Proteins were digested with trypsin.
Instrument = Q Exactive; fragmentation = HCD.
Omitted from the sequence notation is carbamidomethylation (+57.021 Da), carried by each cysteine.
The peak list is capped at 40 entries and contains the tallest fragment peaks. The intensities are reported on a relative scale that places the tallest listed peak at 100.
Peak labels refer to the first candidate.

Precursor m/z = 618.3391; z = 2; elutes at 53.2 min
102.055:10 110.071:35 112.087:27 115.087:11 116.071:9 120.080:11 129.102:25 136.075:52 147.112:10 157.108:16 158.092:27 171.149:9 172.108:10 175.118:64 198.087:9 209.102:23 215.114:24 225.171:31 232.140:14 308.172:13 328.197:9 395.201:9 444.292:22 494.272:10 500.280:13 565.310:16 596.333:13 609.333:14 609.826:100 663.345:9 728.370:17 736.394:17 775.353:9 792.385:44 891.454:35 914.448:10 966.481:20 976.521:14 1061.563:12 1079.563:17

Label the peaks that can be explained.
- prec-NH3++, 609.826
- y1, 175.118
- imm. Y, 136.075
- b6, 792.385
- b7, 891.454
- y1-NH3, 158.092
- imm. R-NH3, 112.087
- y2-NH3, 215.114
- y4, 444.292
- y8, 966.481
- y9, 1079.563
- y6, 736.394
- y1-H2O, 157.108
- y2, 232.140
- prec-H2O++, 609.333
- b4, 500.280
- b9, 1061.563
- imm. E, 102.055
- y3-NH3, 328.197
- b5, 663.345
- b6-NH3, 775.353

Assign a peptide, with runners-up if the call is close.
{"RLTEYEVIGR": "confident, 99%"}

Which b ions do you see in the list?
b4, b5, b6, b7 and b9.

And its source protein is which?
60S ribosomal protein L20 (DASC09_049440, A0AAV5QSZ6, Saccharomycopsis crataegensis), residues 4 to 13.

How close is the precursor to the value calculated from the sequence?
We calculate m/z 618.3408, so the error is -2.7 ppm.